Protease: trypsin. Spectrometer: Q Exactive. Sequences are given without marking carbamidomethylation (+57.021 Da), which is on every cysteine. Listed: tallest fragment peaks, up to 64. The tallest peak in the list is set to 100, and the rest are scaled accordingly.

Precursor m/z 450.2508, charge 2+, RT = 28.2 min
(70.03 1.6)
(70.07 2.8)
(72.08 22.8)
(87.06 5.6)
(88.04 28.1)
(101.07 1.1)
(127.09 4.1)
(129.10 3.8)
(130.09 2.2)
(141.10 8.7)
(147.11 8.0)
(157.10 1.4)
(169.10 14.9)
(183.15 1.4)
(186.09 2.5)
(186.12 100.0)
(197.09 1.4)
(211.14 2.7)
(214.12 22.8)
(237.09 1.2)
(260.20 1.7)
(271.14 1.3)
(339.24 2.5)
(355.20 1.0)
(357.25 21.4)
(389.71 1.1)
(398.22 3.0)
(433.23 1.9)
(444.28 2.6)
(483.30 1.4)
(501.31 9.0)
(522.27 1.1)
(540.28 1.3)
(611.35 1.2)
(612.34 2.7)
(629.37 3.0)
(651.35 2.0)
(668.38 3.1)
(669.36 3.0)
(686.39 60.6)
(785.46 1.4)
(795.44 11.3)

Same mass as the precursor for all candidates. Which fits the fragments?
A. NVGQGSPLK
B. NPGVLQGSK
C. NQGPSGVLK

Answer: A, NVGQGSPLK.

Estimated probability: 99%
Peak annotations: 70.07 = P immonium; 72.08 = V immonium; 87.06 = a1; 101.07 = Q immonium; 129.10 = y1-H2O; 130.09 = y1-NH3; 147.11 = y1; 157.10 = internal VG; 183.15 = internal PL-CO; 186.12 = a2; 197.09 = b2-NH3; 211.14 = internal PL; 214.12 = b2; 260.20 = y2; 271.14 = b3; 339.24 = y3-H2O; 355.20 = internal GSPL; 357.25 = y3; 444.28 = y4; 483.30 = y5-H2O; 501.31 = y5; 611.35 = y6-H2O; 612.34 = y6-NH3; 629.37 = y6; 668.38 = y7-H2O; 669.36 = y7-NH3; 686.39 = y7; 785.46 = y8